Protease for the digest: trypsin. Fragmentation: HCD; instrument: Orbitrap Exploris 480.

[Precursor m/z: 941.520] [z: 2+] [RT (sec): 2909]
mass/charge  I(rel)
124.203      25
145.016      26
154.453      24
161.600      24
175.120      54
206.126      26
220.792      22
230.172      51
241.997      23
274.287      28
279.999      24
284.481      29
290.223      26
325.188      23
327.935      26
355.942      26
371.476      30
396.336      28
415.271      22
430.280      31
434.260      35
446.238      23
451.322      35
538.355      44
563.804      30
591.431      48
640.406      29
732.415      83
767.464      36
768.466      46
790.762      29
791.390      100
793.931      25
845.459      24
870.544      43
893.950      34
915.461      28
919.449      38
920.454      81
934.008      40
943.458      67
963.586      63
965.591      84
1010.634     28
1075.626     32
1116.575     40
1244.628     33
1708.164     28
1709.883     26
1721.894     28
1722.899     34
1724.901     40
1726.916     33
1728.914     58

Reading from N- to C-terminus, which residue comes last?
It is lysine (K).

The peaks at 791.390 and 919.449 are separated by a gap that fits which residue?
Observed difference: 128.059. Matching residue: glutamine (Q). Residue mass: 128.059.

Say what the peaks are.
451.322 = y1, 538.355 = y2, 767.464 = y4, 963.586 = y6, 434.260 = b1, 791.390 = b5, 919.449 = b6

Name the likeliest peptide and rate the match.
[TMTpro]-EGNADQPVQTSK[TMTpro] [confident, 99%]